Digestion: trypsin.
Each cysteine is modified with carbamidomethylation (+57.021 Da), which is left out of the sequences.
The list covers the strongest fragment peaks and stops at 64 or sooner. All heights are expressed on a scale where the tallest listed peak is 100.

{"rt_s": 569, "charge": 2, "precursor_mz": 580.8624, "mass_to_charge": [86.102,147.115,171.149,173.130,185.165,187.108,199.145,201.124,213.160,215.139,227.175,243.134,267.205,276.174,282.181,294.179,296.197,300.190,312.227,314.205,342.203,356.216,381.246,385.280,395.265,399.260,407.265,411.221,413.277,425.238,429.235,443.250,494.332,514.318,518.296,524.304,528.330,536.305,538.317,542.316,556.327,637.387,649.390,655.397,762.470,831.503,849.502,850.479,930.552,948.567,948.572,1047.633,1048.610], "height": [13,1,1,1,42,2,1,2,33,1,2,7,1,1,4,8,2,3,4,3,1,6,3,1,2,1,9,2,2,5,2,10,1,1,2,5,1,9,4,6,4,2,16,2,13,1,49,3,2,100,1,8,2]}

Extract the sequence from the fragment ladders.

Since the precursor at m/z 580.8624 has charge 2+, its neutral mass is 1159.710 Da.

From the C-terminus, the y series, with water plus one proton (19.018) as its origin:
y1 147.115: +128.097 = K
y2 294.179: +147.064 = F
y3 407.265: +113.086 = L/I
y4 536.305: +129.040 = E
y5 649.390: +113.085 = L/I
y6 762.470: +113.080 = L/I
y7 849.502: +87.032 = S
y8 948.572: +99.070 = V
y9 1047.633: +99.061 = V
Step from the final y ion to the whole peptide (MH+): 113.08 = L/I

In the b series, reading runs from the N-terminus and begins at a proton (1.007):
b2 213.160: +212.153 = a gap, perhaps L/I + V
b3 312.227: +99.067 = V
b4 399.260: +87.033 = S

Spectrum assigned to IVVSILEIFK (calc. 1159.722 Da). Caveat: nothing in these steps tells L from I.

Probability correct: 0.99
Identified fragments:
849.502,y_7
185.165,a_2
213.160,b_2
649.390,y_5
762.470,y_6
443.250,int. SILE
407.265,y_3
536.305,y_4
294.179,y_2
1047.633,y_9
243.134,int. LE
356.216,int. ILE
282.181,int. VSI-H2O
312.227,b_3
314.205,int. SIL
381.246,b_4-H2O
300.190,int. VSI
201.124,int. SI
930.552,y_8-H2O
518.296,y_4-H2O
187.108,int. VS
296.197,int. SIL-H2O
227.175,int. IL
399.260,b_4
948.572,y_8
494.332,b_5-H2O
215.139,int. LE-CO
147.115,y_1
173.130,int. SI-CO
199.145,int. VV
171.149,int. VV-CO
831.503,y_7-H2O